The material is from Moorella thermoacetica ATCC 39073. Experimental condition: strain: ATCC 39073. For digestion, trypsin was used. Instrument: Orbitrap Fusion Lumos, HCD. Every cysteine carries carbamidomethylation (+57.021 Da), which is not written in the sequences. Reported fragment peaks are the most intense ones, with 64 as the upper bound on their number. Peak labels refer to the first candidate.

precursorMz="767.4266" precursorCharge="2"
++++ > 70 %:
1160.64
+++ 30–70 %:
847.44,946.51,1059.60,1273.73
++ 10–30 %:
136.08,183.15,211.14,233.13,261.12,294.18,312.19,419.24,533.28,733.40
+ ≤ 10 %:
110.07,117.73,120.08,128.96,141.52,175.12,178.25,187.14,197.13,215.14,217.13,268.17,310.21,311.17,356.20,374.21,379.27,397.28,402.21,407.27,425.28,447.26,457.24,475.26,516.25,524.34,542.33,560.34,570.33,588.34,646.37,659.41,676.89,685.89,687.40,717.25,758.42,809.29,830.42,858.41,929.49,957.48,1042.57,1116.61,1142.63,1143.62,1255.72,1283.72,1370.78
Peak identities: y1 +R at 175.12, y3 +PF at 419.24, y4 +N at 533.28, y5 +I at 646.37, y6 +S at 733.40, y7 +N at 847.44, y8 +V at 946.51, y9 +L at 1059.60, y10 +T at 1160.64, y11 +I at 1273.73, y12 +P at 1370.78, y12^2+ at 685.89, b2 +YP at 261.12, b3 +I at 374.21, b4 +T at 475.26, b5 +L at 588.34, b6 +V at 687.40, y3-17 at 402.21, y4-17 at 516.25, y7-17 at 830.42, y8-17 at 929.49, y9-17 at 1042.57, y10-18 at 1142.63, y10-17 at 1143.62, y11-18 at 1255.72, y12-18^2+ at 676.89, b3-18 at 356.20, b4-18 at 457.24, b5-18 at 570.33, a2 at 233.13, a4 at 447.26, a5 at 560.34, a6 at 659.41, p-18^2+ at 758.42, PI-28 internal at 183.15, IT-28 internal at 187.14, IT-18 internal at 197.13, PI internal at 211.14, IT internal at 215.14, PIT-18 internal at 294.18, PIT internal at 312.19, PITL internal at 425.28, PITLV internal at 524.34, imm(F) at 120.08, imm(Y) at 136.08
Best match: YPITLVNSINPFR, probability 50%; YPITLVNSLNPFR, probability 50%
Observed mass: 1532.839 Da